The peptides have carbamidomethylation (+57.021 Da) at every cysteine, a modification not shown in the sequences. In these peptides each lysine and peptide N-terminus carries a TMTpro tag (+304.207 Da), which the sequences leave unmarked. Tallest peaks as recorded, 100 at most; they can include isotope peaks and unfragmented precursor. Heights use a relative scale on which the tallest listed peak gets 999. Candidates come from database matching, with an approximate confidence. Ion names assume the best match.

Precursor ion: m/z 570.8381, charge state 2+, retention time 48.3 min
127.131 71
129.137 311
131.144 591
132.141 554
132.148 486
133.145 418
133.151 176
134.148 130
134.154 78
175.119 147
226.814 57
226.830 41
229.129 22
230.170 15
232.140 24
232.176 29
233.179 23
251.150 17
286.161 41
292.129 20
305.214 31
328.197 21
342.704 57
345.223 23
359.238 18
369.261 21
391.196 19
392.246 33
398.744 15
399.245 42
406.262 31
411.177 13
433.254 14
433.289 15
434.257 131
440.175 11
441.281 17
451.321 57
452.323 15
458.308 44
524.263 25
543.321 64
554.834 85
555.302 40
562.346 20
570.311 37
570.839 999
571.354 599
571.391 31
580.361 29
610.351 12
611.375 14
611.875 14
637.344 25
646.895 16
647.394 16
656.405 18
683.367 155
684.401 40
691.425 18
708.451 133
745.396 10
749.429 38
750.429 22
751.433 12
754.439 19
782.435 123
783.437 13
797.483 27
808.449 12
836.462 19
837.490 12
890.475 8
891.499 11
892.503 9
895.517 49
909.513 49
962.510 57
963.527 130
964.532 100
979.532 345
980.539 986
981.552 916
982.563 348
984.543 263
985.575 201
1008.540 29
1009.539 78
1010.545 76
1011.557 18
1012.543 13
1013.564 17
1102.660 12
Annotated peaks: precursor(2+) at 570.839, reporter ion at 131.144, reporter ion at 132.141, reporter ion at 132.148, reporter ion at 133.145, reporter ion at 129.137, reporter ion at 133.151, b3 at 683.367, y1 at 175.119, reporter ion at 134.148, b4 at 782.435, reporter ion at 134.154, reporter ion at 127.131, b5 at 895.517, y4 at 458.308, y6 at 749.429, b1 at 392.246, intact tag at 305.214, y6+i at 750.429, y2-NH3 at 229.129, a4 at 754.439, y3 at 359.238, y4-NH3 at 441.281, b4+i at 783.437, y6+2i at 751.433
Ranking: {"SYQVIAR": "65%", "SYQVLAR": "35%"}
Neutral mass: 1139.662 Da

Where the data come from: The sample was prepared from Bdellovibrio bacteriovorus HD100. Conditions of this sample: strain: HD100 and K-12 MG1655; material: cell pellet; genotype: wild type; medium: Ca/HEPES buffer. Digested with trypsin. Data acquired on Orbitrap Fusion Lumos.